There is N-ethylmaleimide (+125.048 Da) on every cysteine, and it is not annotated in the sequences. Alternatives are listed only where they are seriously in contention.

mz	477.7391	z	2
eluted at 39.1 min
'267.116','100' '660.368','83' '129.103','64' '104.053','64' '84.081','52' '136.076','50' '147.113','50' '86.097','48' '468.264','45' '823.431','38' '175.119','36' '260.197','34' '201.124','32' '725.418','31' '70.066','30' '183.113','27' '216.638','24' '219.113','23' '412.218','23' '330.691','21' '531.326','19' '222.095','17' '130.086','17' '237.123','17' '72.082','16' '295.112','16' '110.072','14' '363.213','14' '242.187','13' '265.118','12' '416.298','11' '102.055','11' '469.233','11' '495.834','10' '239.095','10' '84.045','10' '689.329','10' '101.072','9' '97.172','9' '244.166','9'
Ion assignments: 84.045: E-H2O immonium | 84.081: K-NH3 immonium | 86.097: L/I immonium | 102.055: E immonium | 104.053: M immonium | 136.076: Y immonium | 175.119: y1 | 242.187: int(IK) | 267.116: a2 | 295.112: b2 | 330.691: y5 2+ | 412.218: y6 2+ | 416.298: y3 | 531.326: y4 | 660.368: y5 | 823.431: y6
Candidates, best first:
#1 MYEDIKR | confident
Modified residues: none | Elemental formula: C41H67N11O13S | Theoretical neutral mass: 953.4641 Da | Precursor mass error: -0.4 ppm | Share of listed intensity explained: 53% | Cleavages seen: 5 of 6 | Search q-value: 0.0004 | Measured neutral mass: 953.464 Da | Order taken from the database: I5-K6

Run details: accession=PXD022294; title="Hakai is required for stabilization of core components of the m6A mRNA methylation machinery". Sample source (organism): Drosophila melanogaster. Enzymatic digestion was performed using trypsin. The measurements used Q Exactive Plus as the mass spectrometer and HCD for fragmentation.